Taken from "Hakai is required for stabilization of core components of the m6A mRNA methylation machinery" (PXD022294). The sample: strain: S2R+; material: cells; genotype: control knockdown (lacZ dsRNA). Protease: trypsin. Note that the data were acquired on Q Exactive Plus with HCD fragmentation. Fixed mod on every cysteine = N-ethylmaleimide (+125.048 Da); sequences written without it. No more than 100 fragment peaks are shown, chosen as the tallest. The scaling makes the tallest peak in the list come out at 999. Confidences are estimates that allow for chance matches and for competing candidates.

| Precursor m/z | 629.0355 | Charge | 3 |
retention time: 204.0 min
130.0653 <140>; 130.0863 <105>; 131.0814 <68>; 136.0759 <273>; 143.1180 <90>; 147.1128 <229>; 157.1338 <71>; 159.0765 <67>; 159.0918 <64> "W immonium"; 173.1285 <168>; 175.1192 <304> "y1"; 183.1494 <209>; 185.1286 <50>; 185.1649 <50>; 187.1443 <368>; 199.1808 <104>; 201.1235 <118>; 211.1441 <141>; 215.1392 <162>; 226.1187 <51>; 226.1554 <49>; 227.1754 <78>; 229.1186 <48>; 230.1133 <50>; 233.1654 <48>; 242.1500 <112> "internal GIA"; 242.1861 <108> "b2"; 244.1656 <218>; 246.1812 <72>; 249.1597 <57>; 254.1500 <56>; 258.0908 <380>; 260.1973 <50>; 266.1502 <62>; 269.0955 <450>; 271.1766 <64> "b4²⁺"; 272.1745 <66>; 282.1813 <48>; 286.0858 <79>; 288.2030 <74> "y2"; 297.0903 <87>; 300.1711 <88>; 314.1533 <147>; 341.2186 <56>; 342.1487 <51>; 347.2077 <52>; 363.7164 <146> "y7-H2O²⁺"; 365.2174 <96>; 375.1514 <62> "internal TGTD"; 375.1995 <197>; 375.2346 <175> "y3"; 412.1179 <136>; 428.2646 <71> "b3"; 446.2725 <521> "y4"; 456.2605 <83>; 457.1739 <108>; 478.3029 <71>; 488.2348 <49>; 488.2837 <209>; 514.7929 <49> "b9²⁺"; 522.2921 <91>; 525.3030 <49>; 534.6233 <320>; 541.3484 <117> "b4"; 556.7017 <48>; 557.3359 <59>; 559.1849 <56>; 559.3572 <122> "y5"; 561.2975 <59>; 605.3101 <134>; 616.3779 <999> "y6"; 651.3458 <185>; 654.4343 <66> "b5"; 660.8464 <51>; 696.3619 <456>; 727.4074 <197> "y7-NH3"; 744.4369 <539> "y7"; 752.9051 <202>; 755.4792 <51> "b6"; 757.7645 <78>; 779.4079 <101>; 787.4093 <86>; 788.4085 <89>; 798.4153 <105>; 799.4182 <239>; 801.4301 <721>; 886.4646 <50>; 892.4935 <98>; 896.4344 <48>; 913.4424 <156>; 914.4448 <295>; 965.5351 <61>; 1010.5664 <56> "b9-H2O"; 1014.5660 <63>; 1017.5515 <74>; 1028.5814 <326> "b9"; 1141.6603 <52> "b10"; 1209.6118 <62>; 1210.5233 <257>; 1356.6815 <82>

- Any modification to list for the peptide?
  Negative.

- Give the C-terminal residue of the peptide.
  Arginine, i.e. R.

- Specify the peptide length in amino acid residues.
  17 residues.

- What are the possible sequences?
  - IKWLLTGTDIQGIASLR - almost certain, 99%

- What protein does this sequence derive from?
  Protein brunelleschi (brun, Q9VIL0), residues 1126 to 1142.

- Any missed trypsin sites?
  1, located after K2.